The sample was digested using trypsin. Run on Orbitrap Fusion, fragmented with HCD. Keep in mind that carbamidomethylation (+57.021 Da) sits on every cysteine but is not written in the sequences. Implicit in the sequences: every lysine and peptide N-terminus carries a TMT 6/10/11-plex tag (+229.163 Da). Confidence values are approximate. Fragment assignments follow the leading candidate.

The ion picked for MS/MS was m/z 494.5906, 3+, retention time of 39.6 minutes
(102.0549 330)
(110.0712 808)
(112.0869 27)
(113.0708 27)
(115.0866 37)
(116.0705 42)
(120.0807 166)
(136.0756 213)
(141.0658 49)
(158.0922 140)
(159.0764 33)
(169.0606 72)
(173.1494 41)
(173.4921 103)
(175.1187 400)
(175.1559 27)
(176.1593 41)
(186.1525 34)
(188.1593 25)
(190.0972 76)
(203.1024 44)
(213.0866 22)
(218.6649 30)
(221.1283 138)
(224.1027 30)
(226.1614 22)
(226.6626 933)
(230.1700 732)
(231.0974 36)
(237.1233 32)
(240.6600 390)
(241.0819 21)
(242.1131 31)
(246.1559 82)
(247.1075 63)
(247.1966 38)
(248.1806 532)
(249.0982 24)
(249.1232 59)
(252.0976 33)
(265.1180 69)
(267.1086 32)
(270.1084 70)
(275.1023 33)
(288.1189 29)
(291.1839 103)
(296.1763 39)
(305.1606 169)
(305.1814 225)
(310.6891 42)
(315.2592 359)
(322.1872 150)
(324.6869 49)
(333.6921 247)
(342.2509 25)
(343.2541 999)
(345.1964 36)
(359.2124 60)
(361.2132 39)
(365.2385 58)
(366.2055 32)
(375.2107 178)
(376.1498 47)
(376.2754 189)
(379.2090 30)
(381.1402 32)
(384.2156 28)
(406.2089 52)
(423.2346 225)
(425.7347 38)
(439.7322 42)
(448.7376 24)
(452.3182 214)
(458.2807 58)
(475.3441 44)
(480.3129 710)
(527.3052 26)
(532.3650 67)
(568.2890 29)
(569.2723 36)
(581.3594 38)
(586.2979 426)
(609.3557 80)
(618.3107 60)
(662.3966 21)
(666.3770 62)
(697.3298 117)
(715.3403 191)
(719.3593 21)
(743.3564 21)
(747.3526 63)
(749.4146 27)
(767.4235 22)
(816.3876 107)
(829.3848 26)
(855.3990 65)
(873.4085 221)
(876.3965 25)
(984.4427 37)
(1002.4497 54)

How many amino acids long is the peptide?
A total of 10 residues.

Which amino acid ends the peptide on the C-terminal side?
Arginine, R.

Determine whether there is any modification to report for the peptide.
No.

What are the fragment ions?
175.1187 (y1 +R), 322.1872 (y2 +F), 423.2346 (y3 +T), 586.2979 (y4 +Y), 715.3403 (y5 +E), 816.3876 (y6 +T), 873.4085 (y7 +G), 1002.4497 (y8 +E), 343.2541 (b1 +L), 480.3129 (b2 +H), 240.6600 (b2²⁺), 609.3557 (b3 +E), 305.1814 (b3²⁺), 666.3770 (b4 +G), 333.6921 (b4²⁺), 767.4235 (b5 +T), 384.2156 (b5²⁺), 448.7376 (b6²⁺ +E), 158.0922 (y1-NH3), 305.1606 (y2-NH3), 406.2089 (y3-NH3), 568.2890 (y4-H2O), 569.2723 (y4-NH3), 697.3298 (y5-H2O), 855.3990 (y7-H2O), 984.4427 (y8-H2O), 296.1763 (b3-H2O²⁺), 324.6869 (b4-H2O²⁺), 749.4146 (b5-H2O), 375.2107 (b5-H2O²⁺), 439.7322 (b6-H2O²⁺), 315.2592 (a1), 452.3182 (a2), 581.3594 (a3), 141.0658 (int. GT-H2O), 159.0764 (int. GT), 203.1024 (int. TE-CO), 213.0866 (int. TE-H2O), 221.1283 (int. TF-CO), 231.0974 (int. TE), 237.1233 (int. YT-CO), 247.1075 (int. YT-H2O), 249.0982 (int. HE-H2O), 249.1232 (int. TF), 265.1180 (int. YT), 267.1086 (int. HE), 270.1084 (int. EGT-H2O), 288.1189 (int. EGT), 102.0549 (imm. E), 110.0712 (imm. H), 112.0869 (imm. R-NH3), 120.0807 (imm. F), 136.0756 (imm. Y), 230.1700 (whole tag)

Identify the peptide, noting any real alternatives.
{"LHEGTEYTFR": "99%"}

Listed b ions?
b1, b2, b3, b4, b5 and b6.

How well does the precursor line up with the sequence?
The expected m/z is 494.5911, making the error -0.9 ppm.

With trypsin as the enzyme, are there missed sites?
Missed cleavages: none.

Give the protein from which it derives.
Titin (A0A480SN35), residues 14915 to 14924; number of other genes with the same peptide: 19.